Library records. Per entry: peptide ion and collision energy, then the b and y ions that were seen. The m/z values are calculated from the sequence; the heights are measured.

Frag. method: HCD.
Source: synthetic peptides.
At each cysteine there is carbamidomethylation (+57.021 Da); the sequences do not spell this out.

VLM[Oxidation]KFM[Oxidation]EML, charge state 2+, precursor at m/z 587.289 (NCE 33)
132.1019 (int. 39) y1+
213.1598 (int. 97) b2+
263.1424 (int. 15) y2+
360.1952 (int. 10) b3+
391.7006 (int. 5) b6++
456.2219 (int. 11) b7++
537.7552 (int. 6) y8++
686.2888 (int. 6) y5+
782.3939 (int. 8) b6+
814.3838 (int. 13) y6+
911.4365 (int. 42) b7+
961.4192 (int. 100) y7+
1042.4771 (int. 8) b8+
1074.5032 (int. 23) y8+

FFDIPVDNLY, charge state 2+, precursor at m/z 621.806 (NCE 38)
182.0812 (int. 42) y1+
295.1441 (int. 27) b2+
410.1711 (int. 100) b3+
523.2551 (int. 12) b4+
620.3079 (int. 5) b5+
720.3563 (int. 5) y6+

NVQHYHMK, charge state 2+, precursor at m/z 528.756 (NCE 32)
147.1128 (int. 66) y1+
214.1186 (int. 60) b2+
278.1533 (int. 64) y2+
342.1772 (int. 21) b3+
358.1709 (int. 16) y5++
390.1828 (int. 32) b6++
415.2122 (int. 82) y3+
422.2001 (int. 20) y6++
455.7031 (int. 5) b7++
471.7343 (int. 46) y7++
479.2361 (int. 25) b4+
578.2755 (int. 62) y4+
642.2994 (int. 29) b5+
715.3344 (int. 99) y5+
779.3583 (int. 45) b6+
843.3930 (int. 100) y6+
910.3988 (int. 18) b7+
942.4614 (int. 10) y7+

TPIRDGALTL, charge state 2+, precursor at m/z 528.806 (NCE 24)
132.1019 (int. 16) y1+
199.1077 (int. 3) b2+
233.1496 (int. 68) y2+
312.1918 (int. 2) b3+
346.2336 (int. 4) y3+
356.1928 (int. 3) b7++
412.7349 (int. 26) b8++
429.7558 (int. 1) y8++
463.2587 (int. 73) b9++
468.2929 (int. 4) b4+
478.2822 (int. 14) y9++
583.3198 (int. 2) b5+
589.3192 (int. 1) y6+
640.3413 (int. 1) b6+
711.3784 (int. 21) b7+
745.4203 (int. 5) y7+
824.4625 (int. 100) b8+
858.5043 (int. 6) y8+
925.5101 (int. 27) b9+
955.5571 (int. 2) y9+

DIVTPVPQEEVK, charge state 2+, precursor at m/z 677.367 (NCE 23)
147.1128 (int. 2) y1+
229.1183 (int. 43) b2+
246.1812 (int. 2) y2+
328.1867 (int. 42) b3+
365.1925 (int. 1) y6++
375.2238 (int. 1) y3+
414.7267 (int. 1) y7++
429.2344 (int. 49) b4+
463.2531 (int. 36) y8++
504.2664 (int. 1) y4+
513.7769 (int. 32) y9++
526.2871 (int. 1) b5+
563.3112 (int. 4) y10++
625.3555 (int. 4) b6+
632.3250 (int. 1) y5+
729.3777 (int. 29) y6+
828.4462 (int. 3) y7+
850.4669 (int. 1) b8+
925.4989 (int. 100) y8+
979.5095 (int. 1) b9+
1026.5466 (int. 35) y9+
1125.6150 (int. 10) y10+
1207.6205 (int. 1) b11+

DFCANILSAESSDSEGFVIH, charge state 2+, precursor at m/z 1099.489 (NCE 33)
156.0768 (int. 100) y1+
263.1026 (int. 21) b2+
269.1608 (int. 43) y2+
368.2292 (int. 15) y3+
423.1333 (int. 38) b3+
494.1704 (int. 13) b4+
515.2977 (int. 7) y4+
572.3191 (int. 9) y5+
608.2133 (int. 15) b5+
701.3617 (int. 5) y6+
721.2974 (int. 15) b6+
788.3937 (int. 10) y7+
1077.4847 (int. 6) y10+

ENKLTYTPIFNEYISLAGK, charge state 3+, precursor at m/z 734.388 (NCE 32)
147.1128 (int. 16) y1+
204.1343 (int. 44) y2+
244.0928 (int. 22) b2+
275.1714 (int. 53) y3+
372.1878 (int. 9) b3+
388.2554 (int. 30) y4+
474.2453 (int. 17) b8++
475.2875 (int. 100) y5+
485.2718 (int. 21) b4+
586.3195 (int. 18) b5+
588.3715 (int. 68) y6+
676.3665 (int. 22) y12++
725.8643 (int. 6) b12++
726.8903 (int. 4) y13++
749.3828 (int. 12) b6+
751.4349 (int. 86) y7+
850.4305 (int. 34) b7+
880.4775 (int. 52) y8+
947.4833 (int. 8) b8+
979.5353 (int. 4) y17++
994.5204 (int. 74) y9+
1060.5674 (int. 20) b9+
1141.5887 (int. 88) y10+
1207.6357 (int. 4) b10+
1254.6729 (int. 10) y11+
1351.7256 (int. 14) y12+

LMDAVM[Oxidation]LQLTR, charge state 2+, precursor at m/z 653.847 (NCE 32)
175.1190 (int. 25) y1+
245.1318 (int. 37) b2+
276.1666 (int. 26) y2+
360.1588 (int. 63) b3+
389.2507 (int. 31) y3+
431.1959 (int. 24) b4+
438.7522 (int. 8) y7++
474.2708 (int. 3) y8++
517.3093 (int. 40) y4+
530.2643 (int. 4) b5+
531.7842 (int. 1) y9++
597.3045 (int. 5) y10++
630.3933 (int. 55) y5+
677.2997 (int. 4) b6+
777.4287 (int. 84) y6+
790.3838 (int. 1) b7+
876.4971 (int. 45) y7+
918.4423 (int. 2) b8+
947.5342 (int. 31) y8+
1062.5612 (int. 100) y9+
1193.6017 (int. 14) y10+

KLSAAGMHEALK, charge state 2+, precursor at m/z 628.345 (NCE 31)
147.1128 (int. 37) y1+
242.1863 (int. 21) b2+
260.1969 (int. 12) y2+
331.2340 (int. 11) y3+
398.7104 (int. 7) b8++
460.2766 (int. 6) y4+
463.2317 (int. 23) b9++
498.7502 (int. 47) b10++
507.7555 (int. 25) y10++
555.2922 (int. 24) b11++
564.2975 (int. 23) y11++
597.3355 (int. 13) y5+
728.3760 (int. 12) y6+
785.3975 (int. 28) y7+
856.4346 (int. 33) y8+
925.4560 (int. 13) b9+
927.4717 (int. 29) y9+
996.4931 (int. 19) b10+
1014.5037 (int. 100) y10+
1109.5771 (int. 19) b11+
1127.5878 (int. 44) y11+